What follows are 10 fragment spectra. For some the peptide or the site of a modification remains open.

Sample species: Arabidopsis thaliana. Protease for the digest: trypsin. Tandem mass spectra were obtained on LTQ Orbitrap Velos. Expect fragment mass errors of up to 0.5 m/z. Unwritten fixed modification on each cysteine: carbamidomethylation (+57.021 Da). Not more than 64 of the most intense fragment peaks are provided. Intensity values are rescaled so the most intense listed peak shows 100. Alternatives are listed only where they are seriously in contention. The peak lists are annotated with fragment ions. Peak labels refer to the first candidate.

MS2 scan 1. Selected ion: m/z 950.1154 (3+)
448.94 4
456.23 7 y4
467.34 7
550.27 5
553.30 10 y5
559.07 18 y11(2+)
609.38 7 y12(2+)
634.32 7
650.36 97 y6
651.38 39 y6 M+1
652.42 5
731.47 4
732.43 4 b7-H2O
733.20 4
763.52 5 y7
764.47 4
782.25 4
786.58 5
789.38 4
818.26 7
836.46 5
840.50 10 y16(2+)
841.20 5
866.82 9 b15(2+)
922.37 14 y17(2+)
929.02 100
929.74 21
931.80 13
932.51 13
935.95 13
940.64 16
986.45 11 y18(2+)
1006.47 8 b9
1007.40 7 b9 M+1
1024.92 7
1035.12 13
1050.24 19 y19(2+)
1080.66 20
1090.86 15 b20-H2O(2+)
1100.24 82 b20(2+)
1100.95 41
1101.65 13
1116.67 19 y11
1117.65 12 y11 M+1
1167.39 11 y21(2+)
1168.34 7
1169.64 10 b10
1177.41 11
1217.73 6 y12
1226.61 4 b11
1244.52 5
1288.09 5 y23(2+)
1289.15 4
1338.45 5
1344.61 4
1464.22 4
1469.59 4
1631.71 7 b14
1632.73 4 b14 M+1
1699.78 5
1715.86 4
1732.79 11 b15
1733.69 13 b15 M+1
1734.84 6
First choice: DASNQSFQQYGNQYTPAGQLPPPPSR [0.99]
Chemical formula: C124H182N36O42
Residues whose order the peaks leave open: D1-S3, N4-Q5, S6-F7, N12-Y14, P16-Q19, P23-R26

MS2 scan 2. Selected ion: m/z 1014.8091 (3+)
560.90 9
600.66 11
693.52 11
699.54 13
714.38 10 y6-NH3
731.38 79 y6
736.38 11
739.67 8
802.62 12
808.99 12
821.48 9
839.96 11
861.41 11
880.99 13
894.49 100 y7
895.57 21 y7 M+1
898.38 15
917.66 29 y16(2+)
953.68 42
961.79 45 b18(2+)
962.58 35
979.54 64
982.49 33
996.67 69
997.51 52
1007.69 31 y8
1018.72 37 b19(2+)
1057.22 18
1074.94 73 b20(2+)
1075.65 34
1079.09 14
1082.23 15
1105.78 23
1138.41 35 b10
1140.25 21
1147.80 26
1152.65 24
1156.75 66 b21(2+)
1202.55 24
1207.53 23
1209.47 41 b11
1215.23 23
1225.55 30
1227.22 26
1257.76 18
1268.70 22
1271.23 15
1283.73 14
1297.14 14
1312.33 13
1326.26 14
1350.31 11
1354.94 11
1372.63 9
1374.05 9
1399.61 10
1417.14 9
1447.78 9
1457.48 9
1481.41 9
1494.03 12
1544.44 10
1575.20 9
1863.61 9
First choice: [Acetyl]-WNYDGSSTGQAPGEDSEVILYPQAIFR [0.35]; none of these [0.65]

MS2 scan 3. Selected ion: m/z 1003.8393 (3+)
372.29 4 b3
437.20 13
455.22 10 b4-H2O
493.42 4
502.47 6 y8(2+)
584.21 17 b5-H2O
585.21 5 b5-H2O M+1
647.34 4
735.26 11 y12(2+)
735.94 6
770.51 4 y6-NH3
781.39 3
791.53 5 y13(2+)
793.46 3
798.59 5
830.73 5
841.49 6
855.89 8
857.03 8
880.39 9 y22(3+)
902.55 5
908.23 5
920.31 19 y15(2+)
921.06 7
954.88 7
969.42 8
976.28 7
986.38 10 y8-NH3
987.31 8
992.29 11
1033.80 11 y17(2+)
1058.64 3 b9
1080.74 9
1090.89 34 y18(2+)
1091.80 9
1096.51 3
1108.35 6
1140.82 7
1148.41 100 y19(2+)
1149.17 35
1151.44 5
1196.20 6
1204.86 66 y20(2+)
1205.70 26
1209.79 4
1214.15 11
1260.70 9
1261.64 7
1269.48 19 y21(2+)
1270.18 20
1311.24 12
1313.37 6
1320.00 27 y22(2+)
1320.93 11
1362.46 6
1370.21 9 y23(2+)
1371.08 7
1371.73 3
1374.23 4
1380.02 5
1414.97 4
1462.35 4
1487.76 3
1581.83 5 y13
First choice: [Formyl]-ELTTEIDNNIEQISSYKSEITELRR [0.85]; none of these [0.15]
Chemical formula: C127H209N35O49
Residues whose order the peaks leave open: E1-L2, E11-Q12, S14-K17, S18-R25

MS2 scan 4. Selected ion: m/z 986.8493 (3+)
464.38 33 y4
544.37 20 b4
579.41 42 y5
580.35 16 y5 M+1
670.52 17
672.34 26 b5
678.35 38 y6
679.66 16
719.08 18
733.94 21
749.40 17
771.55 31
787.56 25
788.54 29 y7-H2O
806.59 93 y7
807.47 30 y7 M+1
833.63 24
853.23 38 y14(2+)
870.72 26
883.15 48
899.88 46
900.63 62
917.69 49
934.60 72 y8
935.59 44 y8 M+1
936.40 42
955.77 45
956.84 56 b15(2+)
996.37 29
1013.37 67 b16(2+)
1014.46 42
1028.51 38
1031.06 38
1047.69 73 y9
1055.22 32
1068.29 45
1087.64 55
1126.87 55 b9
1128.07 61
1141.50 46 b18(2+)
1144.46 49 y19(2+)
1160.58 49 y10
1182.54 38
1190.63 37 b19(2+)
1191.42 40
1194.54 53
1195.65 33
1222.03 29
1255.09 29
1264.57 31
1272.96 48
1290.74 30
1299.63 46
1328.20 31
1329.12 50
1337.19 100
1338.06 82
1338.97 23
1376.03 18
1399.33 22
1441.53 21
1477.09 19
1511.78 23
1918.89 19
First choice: [Delta:H(2)C(2)]-FLEQQNQVLQTKWELLQQVDTSTR [0.75]; none of these [0.25]

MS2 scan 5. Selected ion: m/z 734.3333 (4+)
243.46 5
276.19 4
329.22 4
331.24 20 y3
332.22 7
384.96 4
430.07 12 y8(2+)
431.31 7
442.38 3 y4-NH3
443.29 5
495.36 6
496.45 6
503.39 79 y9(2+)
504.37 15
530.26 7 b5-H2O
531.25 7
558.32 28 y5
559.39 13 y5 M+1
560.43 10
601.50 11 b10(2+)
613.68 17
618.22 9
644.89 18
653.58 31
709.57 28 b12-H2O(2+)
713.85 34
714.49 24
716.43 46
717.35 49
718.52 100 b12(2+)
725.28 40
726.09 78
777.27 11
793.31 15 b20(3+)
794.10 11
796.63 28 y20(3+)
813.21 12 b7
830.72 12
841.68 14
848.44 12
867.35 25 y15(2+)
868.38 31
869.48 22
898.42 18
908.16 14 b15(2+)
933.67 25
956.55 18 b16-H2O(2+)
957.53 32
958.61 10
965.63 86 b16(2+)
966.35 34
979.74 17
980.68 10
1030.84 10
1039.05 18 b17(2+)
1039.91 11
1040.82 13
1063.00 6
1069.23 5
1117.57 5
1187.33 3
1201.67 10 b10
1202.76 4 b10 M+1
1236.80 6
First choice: N[Deamidated]GNM[Oxidation]NHKPQYPHSYEDFKGDVQPSK [0.60]; NGN[Deamidated]M[Oxidation]NHKPQYPHSYEDFKGDVQPSK [0.10]; NGNM[Oxidation]N[Deamidated]HKPQYPHSYEDFKGDVQPSK [0.10]; none of these [0.20]

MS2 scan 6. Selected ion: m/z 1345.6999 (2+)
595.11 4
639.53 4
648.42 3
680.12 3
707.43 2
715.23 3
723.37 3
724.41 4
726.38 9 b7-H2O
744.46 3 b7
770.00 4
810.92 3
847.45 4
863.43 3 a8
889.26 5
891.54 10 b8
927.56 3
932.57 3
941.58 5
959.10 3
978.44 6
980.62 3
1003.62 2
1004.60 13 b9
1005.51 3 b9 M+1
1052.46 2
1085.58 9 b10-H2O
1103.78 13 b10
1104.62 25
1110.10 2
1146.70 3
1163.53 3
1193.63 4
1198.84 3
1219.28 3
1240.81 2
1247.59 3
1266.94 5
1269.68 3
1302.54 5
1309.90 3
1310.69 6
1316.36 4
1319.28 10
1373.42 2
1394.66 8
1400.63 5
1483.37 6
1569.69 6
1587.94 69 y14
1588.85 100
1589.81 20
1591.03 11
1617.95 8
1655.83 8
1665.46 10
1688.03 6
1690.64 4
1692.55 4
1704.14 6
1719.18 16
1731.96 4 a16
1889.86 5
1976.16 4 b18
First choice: [Formyl]-LDDGTTLFLVPPSDFLTDVLQVTR [0.35]; none of these [0.65]

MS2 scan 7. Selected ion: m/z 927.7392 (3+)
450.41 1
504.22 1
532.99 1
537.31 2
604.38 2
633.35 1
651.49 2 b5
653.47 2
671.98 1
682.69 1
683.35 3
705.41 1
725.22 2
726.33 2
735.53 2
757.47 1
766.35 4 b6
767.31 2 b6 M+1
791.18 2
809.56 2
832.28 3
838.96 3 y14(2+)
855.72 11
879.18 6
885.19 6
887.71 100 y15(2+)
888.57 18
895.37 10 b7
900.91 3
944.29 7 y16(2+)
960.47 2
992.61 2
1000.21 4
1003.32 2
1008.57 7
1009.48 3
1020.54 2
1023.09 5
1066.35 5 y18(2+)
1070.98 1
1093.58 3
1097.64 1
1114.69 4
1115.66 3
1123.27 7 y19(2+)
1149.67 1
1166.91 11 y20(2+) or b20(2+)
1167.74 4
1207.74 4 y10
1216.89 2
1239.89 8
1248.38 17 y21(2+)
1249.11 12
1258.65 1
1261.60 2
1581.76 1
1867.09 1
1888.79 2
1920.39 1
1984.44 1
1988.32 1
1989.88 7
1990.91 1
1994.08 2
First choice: [Acetyl]-IMYSNDELPPEQDDTSFYSGM[Oxidation]KR [0.40]; none of these [0.60]

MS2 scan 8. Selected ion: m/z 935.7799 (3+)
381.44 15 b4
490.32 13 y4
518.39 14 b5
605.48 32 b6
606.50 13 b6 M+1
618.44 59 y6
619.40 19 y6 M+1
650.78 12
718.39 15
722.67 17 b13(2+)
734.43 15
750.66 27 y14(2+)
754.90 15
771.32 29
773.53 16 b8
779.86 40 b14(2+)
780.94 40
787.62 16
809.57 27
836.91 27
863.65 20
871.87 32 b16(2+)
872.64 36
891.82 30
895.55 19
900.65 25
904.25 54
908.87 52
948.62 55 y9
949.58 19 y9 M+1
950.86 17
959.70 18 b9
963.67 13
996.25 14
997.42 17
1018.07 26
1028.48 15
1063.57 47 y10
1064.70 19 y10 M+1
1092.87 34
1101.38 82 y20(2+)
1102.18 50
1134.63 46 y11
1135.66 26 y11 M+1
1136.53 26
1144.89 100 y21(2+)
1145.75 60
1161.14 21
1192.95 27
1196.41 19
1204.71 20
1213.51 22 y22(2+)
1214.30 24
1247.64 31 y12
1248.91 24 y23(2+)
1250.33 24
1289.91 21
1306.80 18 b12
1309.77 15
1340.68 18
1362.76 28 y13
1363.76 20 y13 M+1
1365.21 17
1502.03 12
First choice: [Delta:H(2)C(2)]-IGIAHSPAWFEAHDLADSQDGASIDR [0.75]; none of these [0.25]

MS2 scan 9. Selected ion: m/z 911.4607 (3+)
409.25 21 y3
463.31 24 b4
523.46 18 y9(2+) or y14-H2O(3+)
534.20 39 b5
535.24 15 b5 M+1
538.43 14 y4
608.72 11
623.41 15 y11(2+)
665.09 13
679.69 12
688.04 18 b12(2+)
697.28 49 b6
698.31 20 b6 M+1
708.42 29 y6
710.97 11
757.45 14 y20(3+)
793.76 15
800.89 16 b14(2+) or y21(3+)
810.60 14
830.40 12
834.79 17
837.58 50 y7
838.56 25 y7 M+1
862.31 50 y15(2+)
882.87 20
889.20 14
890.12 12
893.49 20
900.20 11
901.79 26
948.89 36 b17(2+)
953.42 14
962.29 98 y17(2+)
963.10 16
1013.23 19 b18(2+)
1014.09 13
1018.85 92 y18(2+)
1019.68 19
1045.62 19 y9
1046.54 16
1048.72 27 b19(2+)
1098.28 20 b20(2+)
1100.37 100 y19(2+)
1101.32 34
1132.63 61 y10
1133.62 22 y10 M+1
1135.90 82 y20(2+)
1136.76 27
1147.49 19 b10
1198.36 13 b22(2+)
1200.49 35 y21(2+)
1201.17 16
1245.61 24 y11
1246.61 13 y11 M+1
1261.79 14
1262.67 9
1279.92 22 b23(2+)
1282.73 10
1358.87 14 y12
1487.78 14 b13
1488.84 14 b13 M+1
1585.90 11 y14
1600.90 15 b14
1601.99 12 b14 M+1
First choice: [Delta:H(2)C(2)]-SGYEAYLVTHNLLISHAEAVEAYR [0.85]; none of these [0.15]
Residues whose order the peaks leave open: S1-Y3, V8-T9, N11-L12, H16-A17

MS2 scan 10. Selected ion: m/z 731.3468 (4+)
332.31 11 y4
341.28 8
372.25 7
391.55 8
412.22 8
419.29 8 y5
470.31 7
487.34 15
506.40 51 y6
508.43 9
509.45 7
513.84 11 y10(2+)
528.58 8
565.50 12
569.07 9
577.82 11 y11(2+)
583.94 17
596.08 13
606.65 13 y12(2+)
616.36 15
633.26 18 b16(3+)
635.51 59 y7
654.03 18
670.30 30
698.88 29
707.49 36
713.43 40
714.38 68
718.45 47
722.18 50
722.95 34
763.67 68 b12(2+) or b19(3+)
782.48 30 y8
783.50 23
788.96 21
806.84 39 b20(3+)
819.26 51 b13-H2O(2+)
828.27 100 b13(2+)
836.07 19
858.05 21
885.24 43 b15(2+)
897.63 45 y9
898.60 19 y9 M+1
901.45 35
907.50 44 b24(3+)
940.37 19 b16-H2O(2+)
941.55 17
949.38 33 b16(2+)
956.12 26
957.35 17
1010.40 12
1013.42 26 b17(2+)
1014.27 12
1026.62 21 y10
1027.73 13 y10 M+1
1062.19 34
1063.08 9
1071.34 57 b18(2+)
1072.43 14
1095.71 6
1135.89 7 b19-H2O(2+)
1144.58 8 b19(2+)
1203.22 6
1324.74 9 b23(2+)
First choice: [Acetyl]-LEKEIETYHNLLEGGQEDFESSGAGK [0.60]; none of these [0.40]